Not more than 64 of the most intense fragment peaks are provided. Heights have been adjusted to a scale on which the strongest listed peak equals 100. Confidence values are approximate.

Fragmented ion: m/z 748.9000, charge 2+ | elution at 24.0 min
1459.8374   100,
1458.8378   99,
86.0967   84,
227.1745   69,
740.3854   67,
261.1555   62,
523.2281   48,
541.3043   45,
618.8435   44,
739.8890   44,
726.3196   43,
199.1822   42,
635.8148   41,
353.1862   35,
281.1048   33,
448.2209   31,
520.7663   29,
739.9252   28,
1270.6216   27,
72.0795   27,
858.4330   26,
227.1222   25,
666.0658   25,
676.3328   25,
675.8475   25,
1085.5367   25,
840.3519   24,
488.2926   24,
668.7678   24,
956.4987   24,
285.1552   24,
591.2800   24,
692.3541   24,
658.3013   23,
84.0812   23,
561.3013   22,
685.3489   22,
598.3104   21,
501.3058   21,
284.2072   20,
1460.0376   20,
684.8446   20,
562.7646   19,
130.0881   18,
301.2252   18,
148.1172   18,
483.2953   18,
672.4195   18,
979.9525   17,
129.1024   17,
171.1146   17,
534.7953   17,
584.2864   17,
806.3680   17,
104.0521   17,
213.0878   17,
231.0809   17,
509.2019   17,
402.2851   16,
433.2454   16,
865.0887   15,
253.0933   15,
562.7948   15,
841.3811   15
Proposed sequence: unassigned
Neutral mass: 1495.785 Da

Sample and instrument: Cleavage enzyme: trypsin. Precursor fragmentation: CID.